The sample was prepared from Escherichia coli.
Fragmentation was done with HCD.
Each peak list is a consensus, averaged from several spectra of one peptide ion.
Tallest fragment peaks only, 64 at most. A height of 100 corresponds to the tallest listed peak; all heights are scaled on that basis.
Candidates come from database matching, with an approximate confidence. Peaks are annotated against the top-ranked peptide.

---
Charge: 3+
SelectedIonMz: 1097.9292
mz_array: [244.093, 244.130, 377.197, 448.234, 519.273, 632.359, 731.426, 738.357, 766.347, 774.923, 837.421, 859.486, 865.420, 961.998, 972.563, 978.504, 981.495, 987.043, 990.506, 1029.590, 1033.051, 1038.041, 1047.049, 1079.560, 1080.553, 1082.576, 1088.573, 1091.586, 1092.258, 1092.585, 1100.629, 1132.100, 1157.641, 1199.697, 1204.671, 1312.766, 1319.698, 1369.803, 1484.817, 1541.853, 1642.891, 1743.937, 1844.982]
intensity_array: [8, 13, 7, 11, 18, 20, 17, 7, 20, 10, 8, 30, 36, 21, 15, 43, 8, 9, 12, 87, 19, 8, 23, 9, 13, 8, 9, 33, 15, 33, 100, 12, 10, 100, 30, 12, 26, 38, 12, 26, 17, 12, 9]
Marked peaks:
377.197 y3
448.234 y4
519.273 y5
632.359 y6
731.426 y7
859.486 y8
972.563 y9
1029.590 y10
1100.629 y11
1199.697 y12
1312.766 y13
1369.803 y14
1484.817 y15
1541.853 y16
1642.891 y17
1743.937 y18
1844.982 y19
987.043 y20++
1157.641 y23++
766.347 b8
865.420 b9
978.504 b10
1091.586 b11
1204.671 b12
1319.698 b13
774.923 b15++
961.998 b19++
990.506 b20++
1047.049 b21++
1132.100 b23++
1092.585 y22-NH3++
981.495 b20-H2O++
1038.041 b21-H2O++
738.357 a8
837.421 a9
1092.258 precursor-NH3+++
244.093 internal-EN
244.130 internal-DK
Candidate sequences:
  IGAENSGHVILLDKTTTGDGIVAGLQVLAAMAR | confident, 99%
Formula: C142H243N41O46S
Source protein: Phosphoglucosamine mutase (glmM, P31120)
Location: 322-354
Organism: Escherichia coli
Stretches of unproven order: I1-H8, M31-R33